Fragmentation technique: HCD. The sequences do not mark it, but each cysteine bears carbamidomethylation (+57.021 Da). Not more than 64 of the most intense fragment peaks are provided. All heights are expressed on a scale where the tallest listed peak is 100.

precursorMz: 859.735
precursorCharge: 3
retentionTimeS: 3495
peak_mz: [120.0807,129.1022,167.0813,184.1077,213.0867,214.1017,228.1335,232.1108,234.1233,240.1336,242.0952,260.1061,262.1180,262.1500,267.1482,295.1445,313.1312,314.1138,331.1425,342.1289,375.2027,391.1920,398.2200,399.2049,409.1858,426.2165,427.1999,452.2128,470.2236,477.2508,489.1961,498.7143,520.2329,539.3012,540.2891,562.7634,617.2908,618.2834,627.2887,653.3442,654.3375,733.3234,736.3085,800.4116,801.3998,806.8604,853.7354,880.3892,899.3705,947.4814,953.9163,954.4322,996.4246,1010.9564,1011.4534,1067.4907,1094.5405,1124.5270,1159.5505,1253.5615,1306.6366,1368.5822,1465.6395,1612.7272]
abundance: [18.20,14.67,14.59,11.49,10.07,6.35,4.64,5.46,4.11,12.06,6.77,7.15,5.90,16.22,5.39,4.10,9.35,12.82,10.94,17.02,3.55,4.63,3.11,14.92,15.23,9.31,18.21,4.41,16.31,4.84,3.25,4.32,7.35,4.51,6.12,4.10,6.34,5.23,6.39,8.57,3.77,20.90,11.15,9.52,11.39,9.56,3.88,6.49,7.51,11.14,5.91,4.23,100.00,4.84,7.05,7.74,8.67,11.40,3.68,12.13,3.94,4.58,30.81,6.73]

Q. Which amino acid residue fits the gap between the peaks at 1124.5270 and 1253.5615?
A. Difference 129.0345, in line with glutamate (E) (residue mass 129.0426).

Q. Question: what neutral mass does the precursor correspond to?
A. The neutral mass is 2576.183 Da, from (m/z − 1.00728) × 3.

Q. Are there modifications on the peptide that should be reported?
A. No, none to report.

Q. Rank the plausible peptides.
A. QMALLNFFFPDEKPYSEEESR
Match confidence: 0.99

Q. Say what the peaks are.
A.
| m/z | ion |
|---|---|
| 996.4246 | y8 |
| 1465.6395 | y12 |
| 733.3234 | y12 2+ |
| 427.1999 | b4-NH3 |
| 120.0807 | imm. F |
| 342.1289 | internal PDE |
| 470.2236 | internal PDEK |
| 262.1500 | y2 |
| 409.1858 | internal NFF |
| 314.1138 | b3-NH3 |
| 1253.5615 | y10 |
| 1124.5270 | y9 |
| 801.3998 | b7-NH3 |
| 736.3085 | y6 |
| 947.4814 | b8-H2O |
| 331.1425 | b3 |
| 213.0867 | internal PD |
| 806.8604 | y13 2+ |
| 800.4116 | b7-H2O |
| 313.1312 | b3-H2O |
| 426.2165 | b4-H2O |
| 1094.5405 | b9-H2O |
| 653.3442 | b6-H2O |
| 1067.4907 | y17 2+ |
| 899.3705 | y7 |
| 520.2329 | y4 |
| 260.1061 | b2 |
| 1011.4534 | y16 2+ M+1 |
| 242.0952 | b2-H2O |
| 1612.7272 | y13 |
| 880.3892 | y14 2+ |
| 627.2887 | y10 2+ |
| 540.2891 | b5-NH3 |
| 953.9163 | y15 2+ |
| 262.1180 | internal NF |
| 232.1108 | a2 |
| 267.1482 | internal FF-CO |
| 618.2834 | y10-H2O 2+ |
| 1010.9564 | y16 2+ |
| 228.1335 | internal LN |
| 391.1920 | y3 |
| 1368.5822 | y11 |
| 539.3012 | b5-H2O |
| 498.7143 | y8 2+ |
| 234.1233 | internal NF-CO |
| 562.7634 | y9 2+ |
| 295.1445 | internal FF |
| 1306.6366 | b11-H2O |
| 853.7354 | precursor-H2O 3+ |
| 1159.5505 | y19 2+ |
| 375.2027 | internal LNF |
| 489.1961 | internal FPDE |

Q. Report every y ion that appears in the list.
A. y2, y3, y4, y6, y7, y8, y9, y10, y11, y12, y13, y14, y15, y16, y17 and y19.

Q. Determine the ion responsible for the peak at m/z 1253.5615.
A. For m/z 1253.5615, the assignment is y10: the last 10 residues (EKPYSEEESR), charge 1+.